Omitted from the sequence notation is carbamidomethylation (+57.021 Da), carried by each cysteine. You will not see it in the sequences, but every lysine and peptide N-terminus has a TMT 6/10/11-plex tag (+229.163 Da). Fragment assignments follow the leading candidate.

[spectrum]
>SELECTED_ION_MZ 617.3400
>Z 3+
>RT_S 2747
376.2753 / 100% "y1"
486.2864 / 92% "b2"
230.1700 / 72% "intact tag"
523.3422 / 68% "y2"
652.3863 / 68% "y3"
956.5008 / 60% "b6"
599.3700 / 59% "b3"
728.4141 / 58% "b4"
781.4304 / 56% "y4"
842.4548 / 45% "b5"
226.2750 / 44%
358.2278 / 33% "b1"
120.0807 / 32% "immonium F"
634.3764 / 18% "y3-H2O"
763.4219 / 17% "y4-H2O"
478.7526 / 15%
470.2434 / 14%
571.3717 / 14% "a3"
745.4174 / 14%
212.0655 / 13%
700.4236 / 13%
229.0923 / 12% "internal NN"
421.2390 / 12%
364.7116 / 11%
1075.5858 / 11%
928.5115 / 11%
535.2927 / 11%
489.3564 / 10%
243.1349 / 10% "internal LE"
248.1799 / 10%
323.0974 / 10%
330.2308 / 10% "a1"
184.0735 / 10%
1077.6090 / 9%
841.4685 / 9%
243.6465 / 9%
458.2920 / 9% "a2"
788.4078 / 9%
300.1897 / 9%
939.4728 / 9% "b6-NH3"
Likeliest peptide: QQLENNLEEFK
Probability correct: 99%
Other possibilities: n/a
Calculated monoisotopic mass: 1848.9987 Da
Bonds covered: 10 of 10
Source protein: Centromere protein F (CENPF, P49454)
Residues: 447-457
Stretches of unproven order: none

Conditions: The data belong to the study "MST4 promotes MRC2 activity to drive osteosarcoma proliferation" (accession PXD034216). Taxon: Homo sapiens. Enzyme used for proteolysis: trypsin. Fragment spectra were generated by HCD and measured on Orbitrap Fusion.